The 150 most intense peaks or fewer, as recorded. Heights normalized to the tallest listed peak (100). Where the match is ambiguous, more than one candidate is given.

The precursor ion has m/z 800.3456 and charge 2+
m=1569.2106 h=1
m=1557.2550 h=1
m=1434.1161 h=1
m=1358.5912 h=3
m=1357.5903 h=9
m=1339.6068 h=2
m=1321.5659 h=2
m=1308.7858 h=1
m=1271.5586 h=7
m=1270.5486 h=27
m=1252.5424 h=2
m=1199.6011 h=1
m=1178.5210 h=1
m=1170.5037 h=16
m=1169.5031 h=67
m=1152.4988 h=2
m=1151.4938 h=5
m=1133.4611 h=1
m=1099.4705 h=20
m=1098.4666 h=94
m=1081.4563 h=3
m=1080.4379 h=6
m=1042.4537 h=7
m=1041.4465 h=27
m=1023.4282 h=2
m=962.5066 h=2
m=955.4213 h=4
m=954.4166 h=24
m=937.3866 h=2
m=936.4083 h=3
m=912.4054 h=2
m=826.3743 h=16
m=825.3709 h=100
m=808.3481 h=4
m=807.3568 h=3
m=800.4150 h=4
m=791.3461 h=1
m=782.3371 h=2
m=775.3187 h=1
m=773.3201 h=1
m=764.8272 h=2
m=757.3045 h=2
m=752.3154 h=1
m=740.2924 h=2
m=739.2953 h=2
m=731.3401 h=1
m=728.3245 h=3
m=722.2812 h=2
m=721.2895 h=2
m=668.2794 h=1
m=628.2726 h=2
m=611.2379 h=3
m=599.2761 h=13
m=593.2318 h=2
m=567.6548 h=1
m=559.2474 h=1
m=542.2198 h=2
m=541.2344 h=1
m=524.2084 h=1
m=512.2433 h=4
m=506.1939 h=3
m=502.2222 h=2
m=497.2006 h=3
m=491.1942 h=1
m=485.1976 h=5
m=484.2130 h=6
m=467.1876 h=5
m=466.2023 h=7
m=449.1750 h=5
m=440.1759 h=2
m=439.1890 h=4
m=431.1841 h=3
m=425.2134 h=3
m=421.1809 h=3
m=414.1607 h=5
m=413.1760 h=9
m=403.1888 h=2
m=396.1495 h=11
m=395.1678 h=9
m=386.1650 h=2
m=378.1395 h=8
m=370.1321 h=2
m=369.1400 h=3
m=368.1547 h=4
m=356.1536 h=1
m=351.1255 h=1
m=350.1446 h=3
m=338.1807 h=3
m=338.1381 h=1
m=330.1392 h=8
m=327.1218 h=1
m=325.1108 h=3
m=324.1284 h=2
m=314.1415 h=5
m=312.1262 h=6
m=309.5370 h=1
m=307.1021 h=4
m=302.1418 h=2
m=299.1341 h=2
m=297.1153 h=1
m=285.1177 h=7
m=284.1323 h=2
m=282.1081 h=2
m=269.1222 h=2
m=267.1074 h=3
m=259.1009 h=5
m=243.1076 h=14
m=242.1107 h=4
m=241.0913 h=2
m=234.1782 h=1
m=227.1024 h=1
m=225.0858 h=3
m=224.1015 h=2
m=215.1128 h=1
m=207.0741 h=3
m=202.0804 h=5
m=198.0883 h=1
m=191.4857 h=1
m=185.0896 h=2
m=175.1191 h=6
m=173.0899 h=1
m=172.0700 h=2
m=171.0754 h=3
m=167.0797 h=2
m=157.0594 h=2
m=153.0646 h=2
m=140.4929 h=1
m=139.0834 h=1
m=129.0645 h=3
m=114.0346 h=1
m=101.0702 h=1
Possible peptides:
- AGNSTAGSEPESSSYR (0.99)
Modifications: none
Precursor error: -2.6 ppm
Bond coverage: 15 of 15
Residues whose order the peaks leave open: none
Annotated peaks: {"175.1191": "y1", "338.1807": "y2", "425.2134": "y3", "512.2433": "y4", "599.2761": "y5", "728.3245": "y6", "825.3709": "y7", "954.4166": "y8", "1041.4465": "y9", "1098.4666": "y10", "1169.5031": "y11", "1270.5486": "y12", "1357.5903": "y13", "764.8272": "y15++", "129.0645": "b2", "243.1076": "b3", "330.1392": "b4", "431.1841": "b5", "502.2222": "b6", "559.2474": "b7", "775.3187": "b9", "807.3568": "y7-H2O", "808.3481": "y7-NH3", "936.4083": "y8-H2O", "937.3866": "y8-NH3", "1023.4282": "y9-H2O", "1151.4938": "y11-H2O", "1252.5424": "y12-H2O", "312.1262": "b4-H2O", "413.1760": "b5-H2O", "414.1607": "b5-NH3", "484.2130": "b6-H2O", "485.1976": "b6-NH3", "541.2344": "b7-H2O", "542.2198": "b7-NH3", "628.2726": "b8-H2O", "757.3045": "b9-H2O", "101.0702": "a2", "215.1128": "a3", "403.1888": "a5", "791.3461": "p-H2O++", "172.0700": "int. GN", "173.0899": "int. TA", "202.0804": "int. NS", "227.1024": "int. EP", "241.0913": "int. GNS-H2O", "259.1009": "int. GNS", "826.3743": "y7 M+1", "955.4213": "y8 M+1", "1042.4537": "y9 M+1", "1099.4705": "y10 M+1", "1152.4988": "y11-H2O M+1", "1170.5037": "y11 M+1", "1271.5586": "y12 M+1", "1358.5912": "y13 M+1"}

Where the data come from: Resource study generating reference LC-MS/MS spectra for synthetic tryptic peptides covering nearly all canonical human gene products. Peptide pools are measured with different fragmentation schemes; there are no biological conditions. Conditions of this sample: run type: standard. The fragments were produced by HCD. The peptides are synthetic standards.